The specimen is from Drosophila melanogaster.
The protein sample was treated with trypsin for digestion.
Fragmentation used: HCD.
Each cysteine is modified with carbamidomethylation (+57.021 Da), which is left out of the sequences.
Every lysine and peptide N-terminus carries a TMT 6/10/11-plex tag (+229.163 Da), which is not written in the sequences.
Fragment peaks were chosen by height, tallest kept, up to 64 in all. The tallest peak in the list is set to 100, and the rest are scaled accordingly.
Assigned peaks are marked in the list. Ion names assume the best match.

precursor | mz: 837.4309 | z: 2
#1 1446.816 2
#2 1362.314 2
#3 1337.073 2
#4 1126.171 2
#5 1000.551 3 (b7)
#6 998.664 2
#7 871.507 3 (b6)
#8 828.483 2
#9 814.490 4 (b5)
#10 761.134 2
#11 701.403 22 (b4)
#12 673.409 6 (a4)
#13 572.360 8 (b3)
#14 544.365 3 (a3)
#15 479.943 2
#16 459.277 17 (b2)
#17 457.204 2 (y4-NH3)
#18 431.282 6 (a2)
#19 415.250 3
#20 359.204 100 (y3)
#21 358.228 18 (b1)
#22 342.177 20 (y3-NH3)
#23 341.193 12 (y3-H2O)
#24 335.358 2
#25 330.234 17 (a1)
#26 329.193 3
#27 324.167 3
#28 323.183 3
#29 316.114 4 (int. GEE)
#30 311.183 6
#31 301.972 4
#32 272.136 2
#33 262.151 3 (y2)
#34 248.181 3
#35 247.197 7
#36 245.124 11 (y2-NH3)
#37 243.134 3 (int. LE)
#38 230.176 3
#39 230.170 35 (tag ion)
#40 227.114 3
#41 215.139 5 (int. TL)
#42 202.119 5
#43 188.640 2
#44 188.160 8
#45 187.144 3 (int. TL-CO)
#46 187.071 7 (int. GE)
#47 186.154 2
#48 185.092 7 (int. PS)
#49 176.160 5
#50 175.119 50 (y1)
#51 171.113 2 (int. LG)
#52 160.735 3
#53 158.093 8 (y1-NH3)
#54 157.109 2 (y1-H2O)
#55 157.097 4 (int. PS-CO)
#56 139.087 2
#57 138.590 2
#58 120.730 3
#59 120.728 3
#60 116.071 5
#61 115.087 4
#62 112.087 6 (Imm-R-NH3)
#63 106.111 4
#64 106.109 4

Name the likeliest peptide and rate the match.
#1 QTLELGEEADPSR - firm, 99%

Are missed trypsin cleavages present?
None were missed.

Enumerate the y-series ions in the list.
y1, y2 and y3.